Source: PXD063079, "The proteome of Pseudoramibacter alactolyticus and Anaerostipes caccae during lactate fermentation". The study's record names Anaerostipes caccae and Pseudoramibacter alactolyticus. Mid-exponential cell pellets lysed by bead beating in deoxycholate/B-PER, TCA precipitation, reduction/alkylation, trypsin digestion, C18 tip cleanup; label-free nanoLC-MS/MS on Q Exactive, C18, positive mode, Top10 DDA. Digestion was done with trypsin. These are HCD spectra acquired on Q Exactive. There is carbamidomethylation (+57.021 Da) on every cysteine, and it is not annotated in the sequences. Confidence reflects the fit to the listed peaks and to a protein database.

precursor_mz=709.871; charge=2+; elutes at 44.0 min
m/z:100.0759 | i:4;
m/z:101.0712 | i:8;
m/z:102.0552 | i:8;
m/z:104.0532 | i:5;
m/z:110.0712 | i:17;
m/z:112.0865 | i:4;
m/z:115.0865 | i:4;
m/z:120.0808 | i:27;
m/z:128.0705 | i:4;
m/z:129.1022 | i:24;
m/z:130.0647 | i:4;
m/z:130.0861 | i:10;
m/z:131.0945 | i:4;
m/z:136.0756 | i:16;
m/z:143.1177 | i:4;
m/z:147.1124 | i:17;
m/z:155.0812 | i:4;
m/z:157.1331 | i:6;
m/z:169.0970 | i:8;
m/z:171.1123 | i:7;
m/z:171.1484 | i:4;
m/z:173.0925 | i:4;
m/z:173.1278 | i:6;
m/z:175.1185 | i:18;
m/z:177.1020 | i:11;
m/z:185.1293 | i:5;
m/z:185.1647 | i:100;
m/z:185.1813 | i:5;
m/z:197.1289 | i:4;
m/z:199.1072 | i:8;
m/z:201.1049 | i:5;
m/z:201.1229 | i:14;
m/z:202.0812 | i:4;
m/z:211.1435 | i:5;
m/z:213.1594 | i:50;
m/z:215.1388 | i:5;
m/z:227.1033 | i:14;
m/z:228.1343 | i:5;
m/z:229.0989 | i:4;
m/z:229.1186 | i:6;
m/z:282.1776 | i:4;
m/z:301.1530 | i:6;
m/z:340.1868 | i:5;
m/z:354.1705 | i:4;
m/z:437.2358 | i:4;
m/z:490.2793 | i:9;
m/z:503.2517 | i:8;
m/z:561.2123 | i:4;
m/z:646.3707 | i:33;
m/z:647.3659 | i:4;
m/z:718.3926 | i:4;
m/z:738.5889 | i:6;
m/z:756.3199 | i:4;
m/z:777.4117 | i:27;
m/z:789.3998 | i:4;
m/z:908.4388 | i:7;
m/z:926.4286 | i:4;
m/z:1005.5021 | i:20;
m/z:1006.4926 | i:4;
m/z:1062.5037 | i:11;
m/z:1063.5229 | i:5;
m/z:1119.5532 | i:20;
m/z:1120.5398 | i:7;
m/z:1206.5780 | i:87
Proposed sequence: VISGGPMMGVAMLR
Confidence in the match: 0.99
Other contenders: none
Modified residues: none; Molecular formula: C60H107N17O16S3; Cleavages seen: 7 of 13; From protein: Ion-translocating oxidoreductase complex subunit C (rnfC, E6MFT2); Protein positions: 290-303; Precursor neutral mass: 1417.727 Da
Fragment annotation: 104.0532 [M immonium], 112.0865 [R-NH3 immonium], 143.1177 [internal VA-CO], 155.0812 [internal GP], 171.1123 [internal VA], 173.1278 [internal IS-CO], 175.1185 [y1+], 185.1647 [a2+], 201.1049 [internal PM-CO], 201.1229 [internal IS], 202.0812 [internal SGG], 213.1594 [b2+], 228.1343 [internal GVA], 229.0989 [internal PM], 282.1776 [b3-H2O+], 490.2793 [y4+], 503.2517 [y9++], 646.3707 [y6+], 777.4117 [y7+], 1005.5021 [y9+], 1119.5532 [y11+], 1206.5780 [y12+]